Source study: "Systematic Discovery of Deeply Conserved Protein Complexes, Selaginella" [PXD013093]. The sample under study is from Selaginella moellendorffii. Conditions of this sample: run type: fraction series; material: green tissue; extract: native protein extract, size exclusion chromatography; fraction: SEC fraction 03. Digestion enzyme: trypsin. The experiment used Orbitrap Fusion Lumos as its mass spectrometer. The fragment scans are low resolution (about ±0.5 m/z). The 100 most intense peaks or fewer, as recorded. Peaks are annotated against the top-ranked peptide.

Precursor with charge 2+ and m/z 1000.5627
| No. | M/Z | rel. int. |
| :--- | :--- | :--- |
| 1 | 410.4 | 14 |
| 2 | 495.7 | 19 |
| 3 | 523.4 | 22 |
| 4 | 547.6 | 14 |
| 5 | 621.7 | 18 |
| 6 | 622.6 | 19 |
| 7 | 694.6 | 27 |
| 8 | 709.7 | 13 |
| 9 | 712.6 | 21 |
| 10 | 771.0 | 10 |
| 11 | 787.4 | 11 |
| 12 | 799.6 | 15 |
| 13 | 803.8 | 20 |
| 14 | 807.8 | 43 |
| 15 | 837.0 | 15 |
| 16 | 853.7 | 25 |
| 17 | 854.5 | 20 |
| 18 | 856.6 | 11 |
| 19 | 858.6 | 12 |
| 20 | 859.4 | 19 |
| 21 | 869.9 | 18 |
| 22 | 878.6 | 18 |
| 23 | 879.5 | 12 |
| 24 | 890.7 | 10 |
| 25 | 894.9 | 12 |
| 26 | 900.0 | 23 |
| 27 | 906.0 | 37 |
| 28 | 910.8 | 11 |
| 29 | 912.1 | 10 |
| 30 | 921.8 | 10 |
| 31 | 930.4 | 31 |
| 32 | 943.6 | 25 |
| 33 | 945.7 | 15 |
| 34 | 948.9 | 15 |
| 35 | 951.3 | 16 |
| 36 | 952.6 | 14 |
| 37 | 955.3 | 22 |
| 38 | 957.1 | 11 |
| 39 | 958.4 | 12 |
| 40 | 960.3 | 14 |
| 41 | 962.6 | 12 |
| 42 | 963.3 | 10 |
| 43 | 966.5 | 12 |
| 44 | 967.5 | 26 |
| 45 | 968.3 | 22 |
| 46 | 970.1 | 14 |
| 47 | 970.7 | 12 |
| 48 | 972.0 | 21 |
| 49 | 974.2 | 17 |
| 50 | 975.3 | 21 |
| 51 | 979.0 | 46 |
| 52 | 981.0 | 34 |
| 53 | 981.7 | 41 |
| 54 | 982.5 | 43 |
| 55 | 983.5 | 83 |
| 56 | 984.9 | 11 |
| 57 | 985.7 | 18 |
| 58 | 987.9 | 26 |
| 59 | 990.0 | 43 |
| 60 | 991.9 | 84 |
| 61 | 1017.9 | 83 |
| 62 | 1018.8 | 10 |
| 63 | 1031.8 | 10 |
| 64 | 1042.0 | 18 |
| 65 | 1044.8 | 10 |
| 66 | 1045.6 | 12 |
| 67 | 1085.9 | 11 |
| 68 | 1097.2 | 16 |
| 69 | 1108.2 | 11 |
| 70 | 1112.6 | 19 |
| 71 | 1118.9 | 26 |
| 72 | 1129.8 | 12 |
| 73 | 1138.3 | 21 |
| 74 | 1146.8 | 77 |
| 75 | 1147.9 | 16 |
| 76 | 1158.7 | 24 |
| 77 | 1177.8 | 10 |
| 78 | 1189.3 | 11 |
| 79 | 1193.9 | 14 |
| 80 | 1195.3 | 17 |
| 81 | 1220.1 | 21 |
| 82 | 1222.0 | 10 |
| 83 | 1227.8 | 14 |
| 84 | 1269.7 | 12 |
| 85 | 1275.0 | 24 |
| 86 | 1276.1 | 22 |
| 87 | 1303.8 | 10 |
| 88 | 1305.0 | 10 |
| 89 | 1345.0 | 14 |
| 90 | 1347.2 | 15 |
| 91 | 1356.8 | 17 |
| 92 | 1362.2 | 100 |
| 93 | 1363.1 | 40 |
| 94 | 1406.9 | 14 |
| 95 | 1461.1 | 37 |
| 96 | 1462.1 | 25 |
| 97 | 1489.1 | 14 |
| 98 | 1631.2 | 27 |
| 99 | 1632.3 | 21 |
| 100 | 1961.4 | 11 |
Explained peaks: 410.4 [b4-NH3+]; 523.4 [b5-NH3+]; 547.6 [y5+]; 621.7 [b6-H2O+]; 622.6 [b6-NH3+]; 694.6 [y6+]; 709.7 [b7-NH3+]; 807.8 [y7+]; 983.5 [b9+]; 991.9 [parent-H2O++]; 1017.9 [y9+]; 1018.8 [y9+ isotope]; 1146.8 [y10+]; 1147.9 [y10+ isotope]; 1193.9 [b11+]; 1275.0 [y11+]; 1276.1 [y11+ isotope]; 1345.0 [y12-NH3+]; 1362.2 [y12+]; 1363.1 [y12+ isotope]; 1461.1 [y13+]; 1462.1 [y13+ isotope]; 1631.2 [y15+]; 1632.3 [y15+ isotope]
Possible peptides:
#1 QQIGLVSQEPILFTGTIR, 99%
Modified residues: none; Precursor error: +0.3 ppm; Share of listed intensity explained: 39%; Backbone bonds with an ion: 9 of 17; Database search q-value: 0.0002; Precursor neutral mass: 1999.111 Da